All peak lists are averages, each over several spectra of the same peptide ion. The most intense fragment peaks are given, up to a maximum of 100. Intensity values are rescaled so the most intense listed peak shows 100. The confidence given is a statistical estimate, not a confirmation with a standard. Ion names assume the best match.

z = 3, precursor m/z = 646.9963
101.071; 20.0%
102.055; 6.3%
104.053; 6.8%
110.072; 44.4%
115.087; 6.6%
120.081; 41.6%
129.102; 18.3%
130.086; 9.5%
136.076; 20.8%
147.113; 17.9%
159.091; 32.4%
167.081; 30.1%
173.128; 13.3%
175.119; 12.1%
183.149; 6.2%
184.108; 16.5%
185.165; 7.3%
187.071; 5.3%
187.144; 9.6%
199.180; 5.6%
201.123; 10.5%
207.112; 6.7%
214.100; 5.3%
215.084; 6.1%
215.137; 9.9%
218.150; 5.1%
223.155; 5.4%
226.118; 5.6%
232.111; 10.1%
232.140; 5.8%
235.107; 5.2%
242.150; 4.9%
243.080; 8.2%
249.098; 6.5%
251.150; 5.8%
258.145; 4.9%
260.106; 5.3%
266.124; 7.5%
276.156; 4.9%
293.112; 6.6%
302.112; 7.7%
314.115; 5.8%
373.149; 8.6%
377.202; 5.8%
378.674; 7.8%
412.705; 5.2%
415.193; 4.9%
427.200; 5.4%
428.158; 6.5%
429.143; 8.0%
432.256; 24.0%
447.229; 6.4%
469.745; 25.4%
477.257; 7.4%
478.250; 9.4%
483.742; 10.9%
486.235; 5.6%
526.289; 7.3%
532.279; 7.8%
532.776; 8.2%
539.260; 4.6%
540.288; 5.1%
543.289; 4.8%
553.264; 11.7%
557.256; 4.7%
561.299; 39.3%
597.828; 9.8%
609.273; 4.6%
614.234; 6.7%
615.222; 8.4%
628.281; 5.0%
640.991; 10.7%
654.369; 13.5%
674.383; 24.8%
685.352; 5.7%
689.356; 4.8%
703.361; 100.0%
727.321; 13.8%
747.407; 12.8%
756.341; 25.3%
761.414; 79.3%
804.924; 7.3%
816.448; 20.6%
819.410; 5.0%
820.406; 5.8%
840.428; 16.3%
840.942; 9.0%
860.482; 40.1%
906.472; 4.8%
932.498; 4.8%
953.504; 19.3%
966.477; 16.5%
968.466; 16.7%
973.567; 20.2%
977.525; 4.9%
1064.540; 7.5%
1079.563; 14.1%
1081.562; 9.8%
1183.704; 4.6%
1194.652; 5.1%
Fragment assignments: 147.113: y1 +K, 276.156: y2 +E, 377.202: y3 +T, 478.250: y4 +T, 703.361: y6 +PQ, 816.448: y7 +I, 953.504: y8 +H, 477.257: y8(2+), 1081.562: y9 +Q, 1194.652: y10 +I, 597.828: y10(2+), 654.369: y11(2+) +L, 747.407: y12(2+) +W, 804.924: y13(2+) +D, 260.106: b2 +QM, 129.102: y1-H2O, 130.086: y1-NH3, 258.145: y2-H2O, 685.352: y6-H2O, 1064.540: y9-NH3, 532.279: y9-H2O(2+), 532.776: y9-NH3(2+), 243.080: b2-NH3, 314.115: b3-NH3, 428.158: b4-H2O, 429.143: b4-NH3, 614.234: b5-H2O, 615.222: b5-NH3, 727.321: b6-H2O, 968.466: b8-H2O, 553.264: b9-H2O(2+), 101.071: a1, 232.111: a2, 640.991: precursor-H2O(3+), 187.071: internal AD, 223.155: internal HI-CO, 226.118: internal PQ, 242.150: internal IQ, 251.150: internal HI, 266.124: internal QH, 302.112: internal DW, 373.149: internal ADW, 415.193: internal DWL, 486.235: internal ADWL, 557.256: internal PQTTE, 102.055: immonium E, 104.053: immonium M, 110.072: immonium H, 159.091: immonium W
Likeliest peptide: QMADWLIQHIPQTTEK
Confidence: 0.99
Modifications: none
Share of listed intensity explained: 47%
Backbone bonds with an ion: 13 of 15
Order not fixed by the main ion series: Q1-M2, P11-Q12

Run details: Sample from Escherichia coli. The fragments were produced by HCD.